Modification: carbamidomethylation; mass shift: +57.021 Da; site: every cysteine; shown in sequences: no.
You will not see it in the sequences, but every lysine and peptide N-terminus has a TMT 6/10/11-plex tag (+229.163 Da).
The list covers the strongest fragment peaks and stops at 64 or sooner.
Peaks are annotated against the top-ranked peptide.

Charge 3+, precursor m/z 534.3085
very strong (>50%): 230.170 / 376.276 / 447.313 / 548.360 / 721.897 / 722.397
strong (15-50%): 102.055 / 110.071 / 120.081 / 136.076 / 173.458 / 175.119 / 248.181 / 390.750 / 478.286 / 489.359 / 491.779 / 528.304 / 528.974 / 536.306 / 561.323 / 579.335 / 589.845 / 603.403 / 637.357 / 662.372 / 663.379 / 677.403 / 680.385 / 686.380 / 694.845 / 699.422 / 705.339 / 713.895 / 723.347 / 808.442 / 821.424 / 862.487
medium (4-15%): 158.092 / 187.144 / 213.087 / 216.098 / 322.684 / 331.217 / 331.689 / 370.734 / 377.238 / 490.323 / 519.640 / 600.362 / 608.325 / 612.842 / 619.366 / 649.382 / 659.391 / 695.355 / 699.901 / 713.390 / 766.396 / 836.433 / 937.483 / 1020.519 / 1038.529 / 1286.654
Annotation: 102.06 imm. E; 120.08 imm. F; 158.09 y1-NH3; 175.12 y1; 230.17 intact tag; 377.24 b1; 390.75 y4²⁺; 490.32 b2; 491.78 y6²⁺; 528.30 p-H2O³⁺; 589.85 b6²⁺; 612.84 y8²⁺; 619.37 b3; 663.38 b7²⁺; 821.42 b5
First choice: FIESDKFTR (prob. 99%)
Modifications: only the fixed ones; Formula: C68[13C]8H119N15[15N]2O20; Calculated monoisotopic mass: 1599.9026 Da; Error: +0.6 ppm; Share of listed intensity explained: 26%; Organism: Homo sapiens; Observed mass: 1599.904 Da; Residues the ladder does not order: S4-D5
Probably mixed in: SDGFSIETCK/3 at m/z 534.61, with 376.28 y1; 536.31 y2; 637.36 y3; 723.35 b5; 766.40 y4; 836.43 b6

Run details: Origin (species): Homo sapiens. Recorded for this sample: material: sperm from semen; clinical group: normal. Digested with trypsin. MS2 spectra: HCD, acquired on Orbitrap Fusion.